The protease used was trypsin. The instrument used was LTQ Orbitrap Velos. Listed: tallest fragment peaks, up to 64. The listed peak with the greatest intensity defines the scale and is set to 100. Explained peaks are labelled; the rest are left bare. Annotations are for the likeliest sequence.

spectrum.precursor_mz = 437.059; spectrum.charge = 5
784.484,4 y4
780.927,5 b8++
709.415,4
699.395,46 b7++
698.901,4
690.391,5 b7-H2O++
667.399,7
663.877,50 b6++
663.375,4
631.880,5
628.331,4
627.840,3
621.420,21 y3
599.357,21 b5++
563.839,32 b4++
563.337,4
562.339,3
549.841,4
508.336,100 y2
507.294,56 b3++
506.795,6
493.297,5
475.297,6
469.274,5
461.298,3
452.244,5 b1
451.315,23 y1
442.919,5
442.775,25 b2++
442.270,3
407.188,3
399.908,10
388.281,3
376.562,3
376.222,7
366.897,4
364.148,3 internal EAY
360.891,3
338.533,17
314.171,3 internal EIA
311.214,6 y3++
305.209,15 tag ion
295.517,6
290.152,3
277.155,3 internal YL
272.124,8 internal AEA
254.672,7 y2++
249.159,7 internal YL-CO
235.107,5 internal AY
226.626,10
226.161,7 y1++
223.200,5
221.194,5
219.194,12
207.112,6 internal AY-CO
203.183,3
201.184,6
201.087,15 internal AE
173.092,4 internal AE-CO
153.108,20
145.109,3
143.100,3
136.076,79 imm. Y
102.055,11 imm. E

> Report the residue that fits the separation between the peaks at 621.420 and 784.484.
The gap equals 163.064 and corresponds to tyrosine (Y), which has a residue mass of 163.063.

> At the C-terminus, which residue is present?
Lysine, symbol K.

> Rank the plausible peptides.
#1 [iTRAQ8plex]-M[Oxidation]K[iTRAQ8plex]EIAEAYLGK[iTRAQ8plex] | very high, 99%